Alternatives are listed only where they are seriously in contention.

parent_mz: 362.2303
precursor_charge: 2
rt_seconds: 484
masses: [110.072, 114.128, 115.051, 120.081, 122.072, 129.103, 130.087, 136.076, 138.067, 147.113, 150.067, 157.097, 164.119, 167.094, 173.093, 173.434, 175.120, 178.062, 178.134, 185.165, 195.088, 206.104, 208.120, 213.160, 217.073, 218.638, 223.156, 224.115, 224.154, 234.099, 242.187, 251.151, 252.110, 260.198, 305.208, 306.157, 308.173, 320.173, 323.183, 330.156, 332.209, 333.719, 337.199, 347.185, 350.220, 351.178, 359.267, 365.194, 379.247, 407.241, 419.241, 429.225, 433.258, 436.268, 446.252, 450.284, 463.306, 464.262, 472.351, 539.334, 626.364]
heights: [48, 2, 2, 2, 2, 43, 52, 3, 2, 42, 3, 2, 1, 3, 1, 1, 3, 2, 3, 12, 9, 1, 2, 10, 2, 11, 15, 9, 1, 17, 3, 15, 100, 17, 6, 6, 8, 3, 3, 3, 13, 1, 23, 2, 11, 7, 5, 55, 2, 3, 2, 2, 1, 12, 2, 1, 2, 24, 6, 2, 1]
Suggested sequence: GGHIVIK 98%
Mods: none
Monoisotopic mass: 722.4439 Da
Mass error: +3.0 ppm
Intensity explained: 86%
Matched peaks:
y1: 147.113
y2: 260.198
y3: 359.267
y4: 472.351
y5 2+: 305.208
y6 2+: 333.719
b2: 115.051
b3: 252.110
b4: 365.194
b5: 464.262
y1-H2O: 129.103
y1-NH3: 130.087
y2-H2O: 242.187
b3-H2O: 234.099
b4-H2O: 347.185
b5-H2O: 446.252
a3: 224.115
a4: 337.199
a5: 436.268
internal GH-CO: 167.094
internal IV-CO: 185.165
internal GH: 195.088
internal IV: 213.160
internal HI-CO: 223.156
internal HI: 251.151
internal GHI: 308.173
internal HIV: 350.220
internal GHIV: 407.241
internal HIVI: 463.306
immonium H: 110.072

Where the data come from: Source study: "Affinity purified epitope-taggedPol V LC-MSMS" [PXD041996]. The sample was sourced from Arabidopsis thaliana. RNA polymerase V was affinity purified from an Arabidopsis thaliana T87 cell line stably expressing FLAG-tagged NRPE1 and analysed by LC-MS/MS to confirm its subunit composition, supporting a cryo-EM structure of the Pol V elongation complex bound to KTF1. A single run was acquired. The sample: strain: T87 cell line; material: cultured cells; genotype: stably expressing 3xFLAG-10xHis-NRPE1 and GFP; extract: anti-FLAG affinity purified Pol V complex; medium: JPL3 medium. Protein cleavage by trypsin. Which instrument and fragmentation? Q Exactive and HCD.